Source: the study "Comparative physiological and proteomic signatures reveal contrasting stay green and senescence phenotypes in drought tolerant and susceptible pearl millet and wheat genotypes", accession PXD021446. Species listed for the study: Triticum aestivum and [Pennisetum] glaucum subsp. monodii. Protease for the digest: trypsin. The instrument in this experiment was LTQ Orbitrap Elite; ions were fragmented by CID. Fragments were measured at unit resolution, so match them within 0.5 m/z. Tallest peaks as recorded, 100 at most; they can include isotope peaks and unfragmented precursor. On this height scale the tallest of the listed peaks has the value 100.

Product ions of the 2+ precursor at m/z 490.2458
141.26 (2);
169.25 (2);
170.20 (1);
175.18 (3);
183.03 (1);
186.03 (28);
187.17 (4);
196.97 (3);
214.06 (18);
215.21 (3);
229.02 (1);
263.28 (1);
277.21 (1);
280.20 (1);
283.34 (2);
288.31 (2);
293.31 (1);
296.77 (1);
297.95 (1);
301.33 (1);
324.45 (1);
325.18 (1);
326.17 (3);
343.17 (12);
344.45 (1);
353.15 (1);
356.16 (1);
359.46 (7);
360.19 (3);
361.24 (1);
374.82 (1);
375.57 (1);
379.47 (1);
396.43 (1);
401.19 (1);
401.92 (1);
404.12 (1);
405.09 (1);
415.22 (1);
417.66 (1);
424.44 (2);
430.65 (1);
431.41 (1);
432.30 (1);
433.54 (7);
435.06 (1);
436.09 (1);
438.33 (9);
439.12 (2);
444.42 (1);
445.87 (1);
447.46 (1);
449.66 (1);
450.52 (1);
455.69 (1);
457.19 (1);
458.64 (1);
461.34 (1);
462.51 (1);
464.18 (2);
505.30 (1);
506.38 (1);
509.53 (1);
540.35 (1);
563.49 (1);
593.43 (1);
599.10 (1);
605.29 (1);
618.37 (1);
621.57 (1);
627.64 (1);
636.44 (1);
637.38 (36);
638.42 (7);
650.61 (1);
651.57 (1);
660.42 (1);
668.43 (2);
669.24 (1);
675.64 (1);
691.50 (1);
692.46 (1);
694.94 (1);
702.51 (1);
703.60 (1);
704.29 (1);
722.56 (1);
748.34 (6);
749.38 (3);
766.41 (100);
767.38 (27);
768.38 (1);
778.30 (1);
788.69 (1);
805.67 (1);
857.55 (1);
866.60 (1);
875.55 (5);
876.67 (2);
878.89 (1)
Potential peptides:
- NVEYDAIR (99%)
Elemental formula: C42H66N12O15
Calculated mass: 978.4771 Da
Intensity explained: 72%
Cleavages seen: 5 of 7
Observed mass: 978.477 Da
Order taken from the database: Y4-D5, A6-I7
Marked peaks:
y1 175.18
a2 186.03
b2 214.06
b3-NH3 326.17
b3 343.17
y3 359.46
y7(2+) 433.54
y5 637.38
y5+i 638.42
y6-H2O 748.34
y6 766.41
y6+i 767.38